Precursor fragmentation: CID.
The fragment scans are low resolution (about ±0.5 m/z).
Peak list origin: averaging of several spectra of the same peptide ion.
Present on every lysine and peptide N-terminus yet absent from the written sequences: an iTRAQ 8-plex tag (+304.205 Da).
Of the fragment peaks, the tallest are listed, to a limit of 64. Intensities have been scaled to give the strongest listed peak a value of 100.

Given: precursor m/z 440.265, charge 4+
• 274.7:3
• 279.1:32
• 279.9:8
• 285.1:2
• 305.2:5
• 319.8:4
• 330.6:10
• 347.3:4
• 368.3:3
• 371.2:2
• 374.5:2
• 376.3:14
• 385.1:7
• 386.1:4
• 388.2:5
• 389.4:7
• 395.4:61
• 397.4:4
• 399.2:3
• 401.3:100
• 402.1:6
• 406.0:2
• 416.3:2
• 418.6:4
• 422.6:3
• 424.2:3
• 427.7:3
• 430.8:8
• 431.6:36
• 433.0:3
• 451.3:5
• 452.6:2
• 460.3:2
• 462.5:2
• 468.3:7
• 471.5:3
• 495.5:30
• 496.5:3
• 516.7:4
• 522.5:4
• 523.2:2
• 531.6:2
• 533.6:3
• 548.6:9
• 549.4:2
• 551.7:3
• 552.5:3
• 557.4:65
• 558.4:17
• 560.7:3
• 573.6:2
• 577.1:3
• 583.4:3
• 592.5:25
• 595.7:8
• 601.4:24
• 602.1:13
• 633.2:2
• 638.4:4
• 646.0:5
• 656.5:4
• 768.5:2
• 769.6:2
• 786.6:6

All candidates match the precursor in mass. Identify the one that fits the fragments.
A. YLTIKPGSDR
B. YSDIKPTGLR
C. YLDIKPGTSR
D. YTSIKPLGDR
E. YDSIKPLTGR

D

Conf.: near certain
Assigned peaks:
- 279.1: y5++
- 330.6: y6+++
- 347.3: y3
- 460.3: y4
- 468.3: b1
- 495.5: y6++
- 557.4: y5
- 558.4: y5 M+1
- 592.5: b5-H2O++
- 601.4: b5++
- 656.5: b3